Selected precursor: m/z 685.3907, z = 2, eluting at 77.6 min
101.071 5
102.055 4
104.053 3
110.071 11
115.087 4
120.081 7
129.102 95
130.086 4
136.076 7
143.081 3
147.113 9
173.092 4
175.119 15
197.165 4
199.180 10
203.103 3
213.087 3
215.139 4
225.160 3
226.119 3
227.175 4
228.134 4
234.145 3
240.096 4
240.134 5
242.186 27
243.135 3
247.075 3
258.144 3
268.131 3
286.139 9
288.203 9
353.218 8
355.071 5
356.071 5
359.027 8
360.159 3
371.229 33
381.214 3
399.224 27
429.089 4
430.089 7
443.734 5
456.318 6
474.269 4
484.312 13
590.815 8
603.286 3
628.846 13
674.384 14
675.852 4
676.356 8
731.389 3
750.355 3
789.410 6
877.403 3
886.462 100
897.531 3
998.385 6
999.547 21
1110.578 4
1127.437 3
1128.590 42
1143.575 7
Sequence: LKELPDTVGELR
Conf.: 0.99
Modifications: none
Molecular formula: C60H104N16O20
Mass error: +4.1 ppm
Protein's organism: Homo sapiens
Observed mass: 1368.767 Da
Assignments:
- y8, 886.462
- y10, 1128.590
- b3, 371.229
- b2, 242.186
- b7(2+), 399.224
- y9, 999.547
- y1, 175.119
- y6, 674.384
- y11(2+), 628.846
- b4, 484.312
- int. VGE, 286.139
- y2, 288.203
- b3-H2O, 353.218
- y7, 789.410
- a4, 456.318
- y8(2+), 443.734
- int. KE-H2O, 240.134
- y10-H2O, 1110.578
- y4, 474.269
- int. EL-CO, 215.139
- imm E, 102.055
- int. KE, 258.144
- int. PD, 213.087
- b2-NH3, 225.160
- int. EL, 243.135
- int. VGE-H2O, 268.131

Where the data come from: Organisms in this study: Homo sapiens and Mus musculus. The proteins were cleaved with trypsin. Acquisition was done on Q Exactive.